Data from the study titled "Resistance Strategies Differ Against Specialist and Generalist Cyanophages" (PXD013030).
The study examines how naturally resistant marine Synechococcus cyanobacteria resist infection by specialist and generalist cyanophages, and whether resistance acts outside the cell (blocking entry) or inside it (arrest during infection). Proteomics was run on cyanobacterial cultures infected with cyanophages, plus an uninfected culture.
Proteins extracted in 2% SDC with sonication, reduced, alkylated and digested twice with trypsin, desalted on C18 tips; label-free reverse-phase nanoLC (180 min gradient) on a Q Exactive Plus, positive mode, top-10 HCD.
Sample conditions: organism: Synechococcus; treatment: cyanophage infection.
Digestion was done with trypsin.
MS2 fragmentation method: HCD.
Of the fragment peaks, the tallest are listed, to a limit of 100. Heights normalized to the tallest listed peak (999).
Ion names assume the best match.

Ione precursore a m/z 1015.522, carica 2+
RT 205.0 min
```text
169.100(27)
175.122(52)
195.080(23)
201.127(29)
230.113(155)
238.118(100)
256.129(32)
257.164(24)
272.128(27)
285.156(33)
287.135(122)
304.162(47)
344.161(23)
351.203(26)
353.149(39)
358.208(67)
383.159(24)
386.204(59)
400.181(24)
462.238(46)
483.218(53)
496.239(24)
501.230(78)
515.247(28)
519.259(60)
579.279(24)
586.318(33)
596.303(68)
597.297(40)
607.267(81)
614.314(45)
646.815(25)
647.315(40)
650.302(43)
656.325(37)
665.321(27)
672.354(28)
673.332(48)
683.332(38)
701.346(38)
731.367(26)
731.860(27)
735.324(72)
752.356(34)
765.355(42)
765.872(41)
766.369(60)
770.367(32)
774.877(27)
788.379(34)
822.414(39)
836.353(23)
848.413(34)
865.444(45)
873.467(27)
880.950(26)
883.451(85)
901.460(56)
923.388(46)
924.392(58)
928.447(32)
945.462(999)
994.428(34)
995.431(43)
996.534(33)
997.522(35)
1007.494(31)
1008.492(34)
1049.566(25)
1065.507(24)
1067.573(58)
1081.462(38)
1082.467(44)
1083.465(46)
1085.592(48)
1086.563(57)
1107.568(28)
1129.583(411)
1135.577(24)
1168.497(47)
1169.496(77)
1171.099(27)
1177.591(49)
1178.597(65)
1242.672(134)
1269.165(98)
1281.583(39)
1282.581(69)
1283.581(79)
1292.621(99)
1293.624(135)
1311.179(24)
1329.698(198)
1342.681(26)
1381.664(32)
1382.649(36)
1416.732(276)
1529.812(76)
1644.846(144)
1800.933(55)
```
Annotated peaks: 175.122: y1 +R, 304.162: y2 +E, 607.267: y5 +SSE, 735.324: y6 +Q, 848.413: y7 +I, 945.462: y8 +P, 1129.583: y10 +LA, 1242.672: y11 +L, 1329.698: y12 +S, 1416.732: y13 +S, 1529.812: y14 +L, 1644.846: y15 +D, 1800.933: y17 +GV, 230.113: b2 +TQ, 287.135: b3 +G, 386.204: b4 +V, 501.230: b5 +D, 614.314: b6 +L, 701.346: b7 +S, 788.379: b8 +S, 901.460: b9 +L, 1085.592: b11 +LA, 928.447: y8-NH3, 483.218: b5-H2O, 596.303: b6-H2O, 683.332: b7-H2O, 770.367: b8-H2O, 883.451: b9-H2O, 996.534: b10-H2O, 997.522: b10-NH3, 1067.573: b11-H2O, 358.208: a4, 586.318: a6, 873.467: a9, 285.156: internal QGV, 400.181: internal QGVD
Top hit: TQGVDLSSLLAPIQSSEER
How sure: 99%
Chemical formula: C85H144N24O33 | Backbone bonds with an ion: 14 of 18 | Observed mass: 2029.029 Da | Order taken from the database: T1-Q2, L10-A11, S15-E17